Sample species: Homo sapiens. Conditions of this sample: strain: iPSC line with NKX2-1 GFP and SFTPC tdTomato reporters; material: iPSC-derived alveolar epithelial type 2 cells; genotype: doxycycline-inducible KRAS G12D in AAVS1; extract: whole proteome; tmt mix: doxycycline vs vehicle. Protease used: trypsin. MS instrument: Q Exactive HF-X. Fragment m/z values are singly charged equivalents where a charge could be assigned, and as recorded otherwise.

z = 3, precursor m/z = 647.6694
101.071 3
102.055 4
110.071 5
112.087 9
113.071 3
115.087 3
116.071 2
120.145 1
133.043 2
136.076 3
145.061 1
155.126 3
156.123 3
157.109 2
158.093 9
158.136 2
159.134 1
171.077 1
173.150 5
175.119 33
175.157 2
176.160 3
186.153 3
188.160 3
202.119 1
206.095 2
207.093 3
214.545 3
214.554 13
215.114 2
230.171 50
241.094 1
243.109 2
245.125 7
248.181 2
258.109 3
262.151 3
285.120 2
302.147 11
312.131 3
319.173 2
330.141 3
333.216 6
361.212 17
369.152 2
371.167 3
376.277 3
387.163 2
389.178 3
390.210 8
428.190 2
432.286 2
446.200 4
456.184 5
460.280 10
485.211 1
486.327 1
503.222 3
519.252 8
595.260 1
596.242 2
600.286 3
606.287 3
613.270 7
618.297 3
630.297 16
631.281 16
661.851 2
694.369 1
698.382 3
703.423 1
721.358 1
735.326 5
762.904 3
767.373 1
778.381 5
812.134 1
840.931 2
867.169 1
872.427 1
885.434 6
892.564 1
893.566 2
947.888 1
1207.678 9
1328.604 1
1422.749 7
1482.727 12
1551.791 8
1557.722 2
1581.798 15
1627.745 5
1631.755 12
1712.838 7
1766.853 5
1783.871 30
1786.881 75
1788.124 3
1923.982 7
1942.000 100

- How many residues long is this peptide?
  Length: 13 residues.

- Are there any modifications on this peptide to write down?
  Yes. Reportable: a TMT 6/10/11-plex tag on the N-terminus, carbamidomethylation on C3 and a TMT 6/10/11-plex tag on K7.

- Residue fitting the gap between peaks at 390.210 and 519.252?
  Delta = 129.042; match: glutamate (E) (residue mass 129.043).

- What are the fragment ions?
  [(101.071, "immonium Q"), (102.055, "immonium E"), (112.087, "immonium R-NH3"), (133.043, "immonium C(cam)"), (157.109, "y1-H2O+"), (158.093, "y1-NH3+"), (175.119, "y1+"), (230.171, "intact tag"), (245.125, "y2-NH3+"), (262.151, "y2+"), (333.216, "a1+"), (361.212, "b1+"), (390.210, "y3+"), (432.286, "a2+"), (460.280, "b2+"), (486.327, "GAK[+229.1629] internal"), (519.252, "y4+"), (721.358, "b4+"), (735.326, "y6+"), (778.381, "b5+"), (1422.749, "b9+"), (1551.791, "b10+")]

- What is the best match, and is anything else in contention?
  [+229.1629]-MVC[+57.0215]TGAK[+229.1629]SEEQSR
How sure: high, 99%